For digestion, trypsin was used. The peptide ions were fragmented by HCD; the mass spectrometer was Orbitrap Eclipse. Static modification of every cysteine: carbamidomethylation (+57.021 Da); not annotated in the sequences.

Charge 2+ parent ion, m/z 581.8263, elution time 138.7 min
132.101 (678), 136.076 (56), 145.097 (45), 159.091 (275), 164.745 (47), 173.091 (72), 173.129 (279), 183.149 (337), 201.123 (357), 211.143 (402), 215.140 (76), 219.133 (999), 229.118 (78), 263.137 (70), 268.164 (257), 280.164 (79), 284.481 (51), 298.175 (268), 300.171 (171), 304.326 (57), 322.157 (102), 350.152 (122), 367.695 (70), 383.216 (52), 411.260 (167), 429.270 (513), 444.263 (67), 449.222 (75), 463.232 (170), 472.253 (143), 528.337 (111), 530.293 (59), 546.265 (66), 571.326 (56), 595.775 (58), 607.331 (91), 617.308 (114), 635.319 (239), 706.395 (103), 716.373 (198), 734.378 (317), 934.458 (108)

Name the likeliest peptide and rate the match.
ATLWYVPLSL (99%)

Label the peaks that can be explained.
{"219.133": "y2", "132.101": "y1", "429.270": "y4", "211.143": "int(PL)", "201.123": "y2-H2O", "183.149": "int(PL-CO)", "734.378": "b6", "159.091": "imm. W", "298.175": "int(PLS)", "268.164": "b3-H2O", "635.319": "b5", "716.373": "b6-H2O", "300.171": "int(LW)", "463.232": "int(LWY)", "411.260": "y4-H2O", "472.253": "b4", "617.308": "b5-H2O", "528.337": "y5", "706.395": "a6", "280.164": "int(PLS-H2O)", "215.140": "int(TL)", "173.091": "b2", "263.137": "int(YV)", "546.265": "int(WYVP)", "136.076": "imm. Y", "145.097": "a2"}

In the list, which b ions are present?
b2, b4, b5 and b6.

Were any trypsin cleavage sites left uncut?
No, none.

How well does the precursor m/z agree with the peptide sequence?
Since the calculated m/z is 581.8290, the error works out to -4.6 ppm.

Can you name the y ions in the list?
y1, y2, y4 and y5.